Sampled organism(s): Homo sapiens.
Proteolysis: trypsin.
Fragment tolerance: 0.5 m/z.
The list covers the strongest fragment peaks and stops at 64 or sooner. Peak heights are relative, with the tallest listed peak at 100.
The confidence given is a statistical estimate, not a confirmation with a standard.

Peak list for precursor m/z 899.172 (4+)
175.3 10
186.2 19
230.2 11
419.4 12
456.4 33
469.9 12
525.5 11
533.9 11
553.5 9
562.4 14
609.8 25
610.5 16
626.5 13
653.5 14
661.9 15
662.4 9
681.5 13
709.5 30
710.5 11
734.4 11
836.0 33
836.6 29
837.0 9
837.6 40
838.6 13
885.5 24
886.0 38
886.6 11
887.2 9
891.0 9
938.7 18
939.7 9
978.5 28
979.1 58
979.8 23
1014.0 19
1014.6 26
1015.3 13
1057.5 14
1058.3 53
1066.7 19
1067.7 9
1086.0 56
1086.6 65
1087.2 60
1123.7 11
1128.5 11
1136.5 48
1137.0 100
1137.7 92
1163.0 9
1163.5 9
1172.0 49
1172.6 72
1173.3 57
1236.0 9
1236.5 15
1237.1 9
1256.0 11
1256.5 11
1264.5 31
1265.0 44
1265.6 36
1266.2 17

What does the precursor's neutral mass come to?
3592.659 Da, i.e. (m/z − 1.00728) × 4.

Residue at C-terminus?
The residue is arginine (R).

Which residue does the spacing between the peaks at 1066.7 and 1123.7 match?
The residue mass of glycine (G) is 57.0, which matches the gap of 57.0.

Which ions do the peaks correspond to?
175.3 [y1], 186.2 [b2], 419.4 [b8++], 456.4 [b4], 469.9 [b9++], 533.9 [b10++], 553.5 [b5], 562.4 [b11++], 610.5 [b6], 626.5 [b12++], 661.9 [b13++], 681.5 [a7], 709.5 [b7], 710.5 [b7 13C], 734.4 [y6], 836.0 [y14++], 837.6 [b8], 838.6 [b8 13C], 885.5 [y15++], 938.7 [b9], 939.7 [b9 13C], 978.5 [y16++], 1014.0 [y17++], 1057.5 [y18++], 1066.7 [b10], 1067.7 [b10 13C], 1086.0 [y19++], 1123.7 [b11], 1136.5 [y20++], 1172.0 [y21++], 1236.5 [y22++], 1265.0 [y23++]

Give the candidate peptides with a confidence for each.
1) GQNRPGVQTQGQATGSAWVSSYDRQAESQSQER, probability 99%

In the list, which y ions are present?
y1, y6, y14, y15, y16, y17, y18, y19, y20, y21, y22 and y23.